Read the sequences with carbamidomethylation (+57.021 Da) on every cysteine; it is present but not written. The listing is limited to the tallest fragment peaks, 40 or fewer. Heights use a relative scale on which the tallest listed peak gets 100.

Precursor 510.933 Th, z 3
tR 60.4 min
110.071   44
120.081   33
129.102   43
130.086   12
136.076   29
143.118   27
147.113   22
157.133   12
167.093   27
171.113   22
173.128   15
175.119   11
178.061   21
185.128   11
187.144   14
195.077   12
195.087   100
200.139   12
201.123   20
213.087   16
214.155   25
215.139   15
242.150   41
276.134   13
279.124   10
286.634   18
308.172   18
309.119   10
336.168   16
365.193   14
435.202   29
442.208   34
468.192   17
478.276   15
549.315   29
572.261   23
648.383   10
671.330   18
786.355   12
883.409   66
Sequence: GHIGIAVPDVHGACK
Estimated confidence: 99%
Could also be: none
Modified residues: only the fixed ones
Formula: C66H107N21O19S
Theoretical neutral mass: 1529.7773 Da
Bonds covered: 11 of 14
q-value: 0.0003
Observed mass: 1529.777 Da
Peaks accounted for:
- b2, 195.087
- y8, 883.409
- immonium H, 110.071
- y1-18, 129.102
- GIA internal, 242.150
- y8(2+), 442.208
- y4, 435.202
- b6, 549.315
- a2, 167.093
- IG-28 internal, 143.118
- y5, 572.261
- IG internal, 171.113
- y1, 147.113
- y5(2+), 286.634
- b3, 308.172
- y6, 671.330
- PD internal, 213.087
- y6(2+), 336.168
- b5, 478.276
- b4, 365.193
- y1-17, 130.086
- y7, 786.355
- IA-28 internal, 157.133
- IA internal, 185.128
- b7, 648.383

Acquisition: The sample material stems from Bos taurus. Conditions of this sample: material: rod outer segment membranes. Peptides were generated by digestion with trypsin. The measurements used Orbitrap Exploris 480 as the mass spectrometer and HCD for fragmentation.